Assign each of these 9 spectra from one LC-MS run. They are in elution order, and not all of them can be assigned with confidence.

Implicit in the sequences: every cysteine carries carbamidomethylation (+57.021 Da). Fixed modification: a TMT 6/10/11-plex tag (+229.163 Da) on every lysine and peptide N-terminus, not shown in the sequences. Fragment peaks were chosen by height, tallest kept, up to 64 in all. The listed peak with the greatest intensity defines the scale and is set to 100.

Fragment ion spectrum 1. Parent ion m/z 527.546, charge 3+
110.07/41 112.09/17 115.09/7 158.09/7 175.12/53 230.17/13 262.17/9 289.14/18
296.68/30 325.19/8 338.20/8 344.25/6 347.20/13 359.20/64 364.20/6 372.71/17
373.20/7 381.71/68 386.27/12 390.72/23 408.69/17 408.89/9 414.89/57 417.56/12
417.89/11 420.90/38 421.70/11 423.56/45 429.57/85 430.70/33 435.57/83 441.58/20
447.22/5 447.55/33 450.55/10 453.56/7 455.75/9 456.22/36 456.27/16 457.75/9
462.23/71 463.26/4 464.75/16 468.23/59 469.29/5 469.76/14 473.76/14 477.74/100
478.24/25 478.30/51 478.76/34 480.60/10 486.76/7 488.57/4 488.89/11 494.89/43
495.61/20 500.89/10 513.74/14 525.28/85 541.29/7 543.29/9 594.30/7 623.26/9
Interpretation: unknown
Observed mass: 1579.616 Da

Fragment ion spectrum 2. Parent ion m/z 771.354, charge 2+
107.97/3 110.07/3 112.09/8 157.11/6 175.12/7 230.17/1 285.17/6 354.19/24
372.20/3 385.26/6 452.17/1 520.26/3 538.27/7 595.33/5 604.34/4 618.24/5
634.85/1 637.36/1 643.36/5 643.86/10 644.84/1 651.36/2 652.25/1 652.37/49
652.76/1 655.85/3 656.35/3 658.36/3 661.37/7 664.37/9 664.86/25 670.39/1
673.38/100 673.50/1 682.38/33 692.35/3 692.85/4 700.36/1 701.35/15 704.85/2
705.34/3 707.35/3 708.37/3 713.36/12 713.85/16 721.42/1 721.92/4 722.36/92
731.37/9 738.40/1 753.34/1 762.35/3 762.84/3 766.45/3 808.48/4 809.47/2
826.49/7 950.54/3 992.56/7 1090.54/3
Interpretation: no reliable match
Observed mass: 1540.693 Da

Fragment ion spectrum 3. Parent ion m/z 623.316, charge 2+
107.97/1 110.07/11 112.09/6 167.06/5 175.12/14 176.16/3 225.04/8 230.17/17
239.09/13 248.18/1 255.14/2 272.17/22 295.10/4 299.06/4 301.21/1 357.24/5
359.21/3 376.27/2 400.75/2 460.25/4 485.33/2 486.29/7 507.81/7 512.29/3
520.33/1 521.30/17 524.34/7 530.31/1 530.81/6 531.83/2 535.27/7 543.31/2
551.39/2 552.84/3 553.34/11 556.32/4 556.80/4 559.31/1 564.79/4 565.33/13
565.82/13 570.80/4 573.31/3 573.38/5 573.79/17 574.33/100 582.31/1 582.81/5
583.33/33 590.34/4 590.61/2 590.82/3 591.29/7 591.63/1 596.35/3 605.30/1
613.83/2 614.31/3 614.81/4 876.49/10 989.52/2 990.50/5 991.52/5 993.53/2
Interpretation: unknown
Observed mass: 1244.617 Da

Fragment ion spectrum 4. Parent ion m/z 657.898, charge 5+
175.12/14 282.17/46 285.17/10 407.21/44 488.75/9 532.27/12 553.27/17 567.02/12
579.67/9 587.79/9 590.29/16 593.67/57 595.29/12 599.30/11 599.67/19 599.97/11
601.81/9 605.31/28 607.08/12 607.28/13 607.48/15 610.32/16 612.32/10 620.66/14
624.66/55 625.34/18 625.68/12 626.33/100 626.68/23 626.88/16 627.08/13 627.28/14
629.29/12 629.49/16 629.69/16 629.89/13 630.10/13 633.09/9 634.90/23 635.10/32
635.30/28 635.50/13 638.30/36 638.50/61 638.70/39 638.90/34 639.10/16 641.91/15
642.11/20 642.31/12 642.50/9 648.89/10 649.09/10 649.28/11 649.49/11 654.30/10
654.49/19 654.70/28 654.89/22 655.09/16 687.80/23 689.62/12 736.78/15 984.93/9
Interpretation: no reliable match
Observed mass: 3284.454 Da

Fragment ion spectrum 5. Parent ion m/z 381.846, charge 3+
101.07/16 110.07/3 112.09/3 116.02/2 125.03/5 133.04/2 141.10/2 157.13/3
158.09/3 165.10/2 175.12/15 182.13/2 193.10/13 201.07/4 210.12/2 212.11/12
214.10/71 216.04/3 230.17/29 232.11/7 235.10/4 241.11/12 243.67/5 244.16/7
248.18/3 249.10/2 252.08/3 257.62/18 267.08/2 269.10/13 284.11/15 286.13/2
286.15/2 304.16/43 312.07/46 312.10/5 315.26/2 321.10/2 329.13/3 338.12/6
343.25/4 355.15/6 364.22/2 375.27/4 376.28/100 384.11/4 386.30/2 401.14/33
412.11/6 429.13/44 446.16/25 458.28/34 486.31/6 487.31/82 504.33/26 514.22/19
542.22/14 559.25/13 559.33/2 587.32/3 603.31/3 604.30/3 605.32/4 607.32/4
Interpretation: LDTS(ph)NER
Probability: 0.30
Observed mass: 1142.516 Da
What each peak is: {"112.09": "imm R-NH3", "158.09": "y1-NH3", "175.12": "y1", "230.17": "whole tag", "286.15": "y2-H2O", "304.16": "y2", "315.26": "a1", "343.25": "b1", "401.14": "y6++", "458.28": "b2", "559.33": "b3"}

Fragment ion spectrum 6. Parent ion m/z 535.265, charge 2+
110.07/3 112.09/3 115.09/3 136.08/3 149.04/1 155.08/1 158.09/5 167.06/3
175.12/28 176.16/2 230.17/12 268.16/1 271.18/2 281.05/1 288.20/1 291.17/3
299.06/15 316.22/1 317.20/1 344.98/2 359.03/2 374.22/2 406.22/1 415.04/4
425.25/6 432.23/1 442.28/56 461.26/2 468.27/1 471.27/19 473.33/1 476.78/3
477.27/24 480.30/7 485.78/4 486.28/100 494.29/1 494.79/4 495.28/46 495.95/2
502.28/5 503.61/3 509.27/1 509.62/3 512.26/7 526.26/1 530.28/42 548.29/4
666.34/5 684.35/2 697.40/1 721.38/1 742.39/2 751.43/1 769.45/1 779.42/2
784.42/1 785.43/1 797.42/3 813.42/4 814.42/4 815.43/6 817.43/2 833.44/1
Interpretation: SGSS(ph)PGLR
Probability: 0.80
Observed mass: 1068.515 Da
What each peak is: {"112.09": "imm R-NH3", "155.08": "internal PG", "158.09": "y1-NH3", "175.12": "y1", "230.17": "whole tag", "268.16": "internal PGL", "271.18": "y2-NH3", "288.20": "y2", "317.20": "b1", "374.22": "b2", "425.25": "y4-NH3", "442.28": "y4", "461.26": "b3", "486.28": "precursor-H3PO4++", "526.26": "precursor-H2O++", "530.28": "b4-H3PO4", "684.35": "b6-H3PO4"}

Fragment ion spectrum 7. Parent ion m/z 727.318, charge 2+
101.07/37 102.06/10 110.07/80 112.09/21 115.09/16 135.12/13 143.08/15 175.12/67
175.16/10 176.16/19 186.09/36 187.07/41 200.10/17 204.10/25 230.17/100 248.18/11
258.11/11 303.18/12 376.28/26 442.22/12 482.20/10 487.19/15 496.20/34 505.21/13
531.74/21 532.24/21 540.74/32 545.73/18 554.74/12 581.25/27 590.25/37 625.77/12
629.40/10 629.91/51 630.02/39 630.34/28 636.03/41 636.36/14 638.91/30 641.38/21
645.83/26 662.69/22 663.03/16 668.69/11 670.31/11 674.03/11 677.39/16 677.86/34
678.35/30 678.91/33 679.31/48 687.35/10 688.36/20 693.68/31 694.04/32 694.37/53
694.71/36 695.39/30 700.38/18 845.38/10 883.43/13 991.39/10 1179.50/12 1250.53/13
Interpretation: no peptide assigned
Observed mass: 1452.621 Da

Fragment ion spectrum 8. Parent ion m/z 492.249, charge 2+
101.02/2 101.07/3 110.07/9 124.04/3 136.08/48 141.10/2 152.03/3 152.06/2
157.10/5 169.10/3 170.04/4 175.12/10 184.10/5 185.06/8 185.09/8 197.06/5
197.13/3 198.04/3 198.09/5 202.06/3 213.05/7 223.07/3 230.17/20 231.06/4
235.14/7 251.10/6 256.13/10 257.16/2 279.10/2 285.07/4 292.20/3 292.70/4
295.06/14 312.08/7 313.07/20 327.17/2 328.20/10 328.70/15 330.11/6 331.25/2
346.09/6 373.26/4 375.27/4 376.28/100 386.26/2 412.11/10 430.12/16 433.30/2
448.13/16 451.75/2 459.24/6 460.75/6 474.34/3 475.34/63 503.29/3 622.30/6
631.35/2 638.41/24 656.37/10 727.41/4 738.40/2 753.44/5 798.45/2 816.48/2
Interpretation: no reliable match
Observed mass: 982.483 Da

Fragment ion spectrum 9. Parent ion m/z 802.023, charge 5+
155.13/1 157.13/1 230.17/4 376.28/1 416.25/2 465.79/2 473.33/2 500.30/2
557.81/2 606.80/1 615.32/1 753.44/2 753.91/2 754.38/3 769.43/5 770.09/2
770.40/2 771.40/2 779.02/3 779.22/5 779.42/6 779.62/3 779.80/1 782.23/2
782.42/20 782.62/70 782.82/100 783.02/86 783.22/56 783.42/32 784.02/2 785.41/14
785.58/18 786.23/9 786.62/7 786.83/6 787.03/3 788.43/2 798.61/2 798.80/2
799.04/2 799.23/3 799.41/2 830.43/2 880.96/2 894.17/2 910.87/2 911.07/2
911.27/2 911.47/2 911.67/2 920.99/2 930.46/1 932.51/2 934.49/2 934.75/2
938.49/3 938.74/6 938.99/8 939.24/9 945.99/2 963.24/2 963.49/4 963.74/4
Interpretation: unidentified
Observed mass: 4005.079 Da

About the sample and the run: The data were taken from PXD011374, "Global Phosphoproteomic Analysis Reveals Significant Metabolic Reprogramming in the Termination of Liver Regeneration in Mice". The analysed material came from Mus musculus. The study maps protein phosphorylation in mouse liver at day 5 after partial hepatectomy, the termination phase of liver regeneration. It compares this with control liver. Samples were TMT-labelled and pooled, fractionated by high-pH reverse-phase chromatography, and phosphopeptides were enriched before LC-MS/MS. The sample: material: liver; extract: phosphopeptides (IMAC enrichment). Enzymatic digestion was performed using trypsin. The instrument was Q Exactive Plus, and the fragmentation method was HCD.